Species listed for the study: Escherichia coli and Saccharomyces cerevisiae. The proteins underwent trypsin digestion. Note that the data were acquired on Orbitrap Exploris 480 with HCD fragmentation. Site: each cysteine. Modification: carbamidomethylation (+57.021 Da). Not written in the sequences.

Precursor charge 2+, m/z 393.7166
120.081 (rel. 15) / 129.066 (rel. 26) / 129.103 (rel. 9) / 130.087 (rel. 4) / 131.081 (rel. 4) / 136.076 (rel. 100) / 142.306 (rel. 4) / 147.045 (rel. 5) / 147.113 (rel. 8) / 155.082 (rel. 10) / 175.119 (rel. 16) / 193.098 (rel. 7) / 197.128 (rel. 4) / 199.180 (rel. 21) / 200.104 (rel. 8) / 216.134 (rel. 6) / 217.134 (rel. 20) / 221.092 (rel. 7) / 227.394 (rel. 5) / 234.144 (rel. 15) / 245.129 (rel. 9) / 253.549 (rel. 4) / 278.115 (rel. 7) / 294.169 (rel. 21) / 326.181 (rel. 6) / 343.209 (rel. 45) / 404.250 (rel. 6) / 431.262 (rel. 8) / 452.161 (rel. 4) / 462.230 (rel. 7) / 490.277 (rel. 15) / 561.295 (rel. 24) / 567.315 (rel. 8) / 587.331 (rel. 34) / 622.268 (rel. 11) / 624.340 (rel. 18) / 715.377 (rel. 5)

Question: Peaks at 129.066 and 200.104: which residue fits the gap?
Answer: The difference is 71.038, which corresponds to alanine (A), residue mass 71.037.

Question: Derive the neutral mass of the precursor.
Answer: The m/z less the proton mass (1.00728), all multiplied by 2, is 785.419 Da.

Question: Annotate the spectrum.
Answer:
120.081: imm(F)
129.066: b2
175.119: y1
200.104: b3
294.169: y5(2+)
326.181: y3-NH3
343.209: y3
490.277: y4
587.331: y5

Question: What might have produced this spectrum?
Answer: AGAPFPAR
ID confidence: 0.99

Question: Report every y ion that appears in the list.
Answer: y1, y3, y4 and y5.

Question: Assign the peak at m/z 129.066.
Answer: Ion: b2. m/z: 129.066. Corresponds to the first 2 residues (AG), charge 1+.